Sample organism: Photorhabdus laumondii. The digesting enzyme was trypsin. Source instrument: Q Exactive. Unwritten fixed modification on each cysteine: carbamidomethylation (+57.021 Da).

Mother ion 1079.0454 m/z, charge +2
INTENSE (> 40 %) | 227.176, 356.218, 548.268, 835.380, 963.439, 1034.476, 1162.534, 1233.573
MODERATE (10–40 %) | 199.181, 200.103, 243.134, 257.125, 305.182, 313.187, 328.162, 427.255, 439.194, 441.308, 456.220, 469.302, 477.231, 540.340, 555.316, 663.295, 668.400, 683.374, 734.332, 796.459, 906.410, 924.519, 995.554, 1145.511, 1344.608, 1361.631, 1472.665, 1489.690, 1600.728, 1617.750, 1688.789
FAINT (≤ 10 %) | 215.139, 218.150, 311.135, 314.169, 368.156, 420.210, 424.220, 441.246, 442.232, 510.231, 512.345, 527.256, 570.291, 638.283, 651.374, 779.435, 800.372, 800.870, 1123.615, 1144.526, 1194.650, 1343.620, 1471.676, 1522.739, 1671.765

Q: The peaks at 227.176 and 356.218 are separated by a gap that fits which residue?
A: The interval measures 129.042 and matches glutamate (E), residue mass 129.043.

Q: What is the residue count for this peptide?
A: Its length is 22 residues.

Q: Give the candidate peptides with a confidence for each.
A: LLEIAQQQAQAGATADAGDSAK
Confidence in the match: 99%

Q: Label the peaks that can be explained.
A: 199.181 a2; 200.103 int. AQ; 215.139 int. LE-CO; 218.150 y2; 227.176 b2; 243.134 int. LE; 257.125 int. QQ; 305.182 y3; 313.187 int. IAQ; 314.169 int. EIA; 328.162 int. AQQ; 356.218 b3; 420.210 y4; 427.255 int. LEIA; 441.246 int. IAQQ; 441.308 a4; 442.232 int. EIAQ; 456.220 int. AQQQ; 469.302 b4; 477.231 y5; 512.345 a5; 540.340 b5; 548.268 y6; 651.374 b6-NH3; 663.295 y7; 668.400 b6; 734.332 y8; 779.435 b7-NH3; 796.459 b7; 800.372 y17-H2O²⁺; 800.870 y17-NH3²⁺; 835.380 y9; 906.410 y10; 924.519 b8; 963.439 y11; 995.554 b9; 1034.476 y12; 1123.615 b10; 1144.526 y13-H2O; 1145.511 y13-NH3; 1162.534 y13; 1194.650 b11; 1233.573 y14; 1343.620 y15-H2O; 1344.608 y15-NH3; 1361.631 y15; 1471.676 y16-H2O; 1472.665 y16-NH3; 1489.690 y16; 1600.728 y17-NH3; 1617.750 y17; 1671.765 y18-NH3; 1688.789 y18

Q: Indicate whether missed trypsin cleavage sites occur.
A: Zero missed sites.